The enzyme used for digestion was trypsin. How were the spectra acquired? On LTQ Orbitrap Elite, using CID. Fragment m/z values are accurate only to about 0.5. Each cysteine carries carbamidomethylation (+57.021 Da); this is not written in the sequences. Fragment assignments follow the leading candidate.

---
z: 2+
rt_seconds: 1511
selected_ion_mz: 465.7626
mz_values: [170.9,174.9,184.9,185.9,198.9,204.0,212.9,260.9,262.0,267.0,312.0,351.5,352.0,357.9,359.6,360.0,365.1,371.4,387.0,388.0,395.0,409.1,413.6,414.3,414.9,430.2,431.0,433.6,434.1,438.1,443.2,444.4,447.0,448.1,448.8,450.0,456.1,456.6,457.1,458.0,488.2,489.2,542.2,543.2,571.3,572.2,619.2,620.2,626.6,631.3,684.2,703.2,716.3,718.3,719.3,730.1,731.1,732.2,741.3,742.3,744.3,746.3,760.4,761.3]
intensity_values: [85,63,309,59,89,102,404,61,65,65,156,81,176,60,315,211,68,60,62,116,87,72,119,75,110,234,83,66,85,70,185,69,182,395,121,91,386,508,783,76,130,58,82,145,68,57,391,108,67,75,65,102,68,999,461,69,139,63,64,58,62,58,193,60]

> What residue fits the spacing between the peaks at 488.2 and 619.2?
The two peaks differ by 131.0; this matches methionine (M), residue mass 131.0.

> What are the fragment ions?
174.9 y1 +R, 488.2 y4 +QQG, 619.2 y5 +M, 718.3 y6 +V, 359.6 y6²⁺, 409.1 y7²⁺ +V, 312.0 b3 +IVV, 443.2 b4 +M, 571.3 b5 +Q, 184.9 a2, 543.2 a5, 457.1 precursor-H2O²⁺, 489.2 y4 iso1, 620.2 y5 iso1, 719.3 y6 iso1

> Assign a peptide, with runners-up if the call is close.
IVVMQQGR
Confidence: very high
Next best: -